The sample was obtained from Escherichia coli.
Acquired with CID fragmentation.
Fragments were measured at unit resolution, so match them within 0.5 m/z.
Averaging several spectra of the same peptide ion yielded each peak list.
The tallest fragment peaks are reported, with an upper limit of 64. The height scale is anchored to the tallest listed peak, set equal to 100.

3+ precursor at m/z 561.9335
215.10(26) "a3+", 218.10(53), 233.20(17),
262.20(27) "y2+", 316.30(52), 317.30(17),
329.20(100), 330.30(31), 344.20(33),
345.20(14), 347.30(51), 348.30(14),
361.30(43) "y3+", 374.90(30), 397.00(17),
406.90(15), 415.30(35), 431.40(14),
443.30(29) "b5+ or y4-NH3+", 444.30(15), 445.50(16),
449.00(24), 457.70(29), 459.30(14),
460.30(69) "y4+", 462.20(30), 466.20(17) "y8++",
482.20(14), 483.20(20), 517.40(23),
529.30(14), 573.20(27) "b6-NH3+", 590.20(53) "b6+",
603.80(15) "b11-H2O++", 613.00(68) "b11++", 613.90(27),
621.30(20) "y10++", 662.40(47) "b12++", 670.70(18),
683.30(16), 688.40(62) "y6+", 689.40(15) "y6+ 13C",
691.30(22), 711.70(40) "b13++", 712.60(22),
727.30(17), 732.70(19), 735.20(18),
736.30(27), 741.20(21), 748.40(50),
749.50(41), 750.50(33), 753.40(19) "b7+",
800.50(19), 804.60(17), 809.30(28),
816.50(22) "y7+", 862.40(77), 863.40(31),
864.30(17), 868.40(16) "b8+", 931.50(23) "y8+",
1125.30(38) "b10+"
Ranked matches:
- NAGAEFYDQEVVVDK	confident, 99%
Calculated monoisotopic mass: 1682.7788 Da | Intensity explained: 36% | Bond coverage: 9 of 14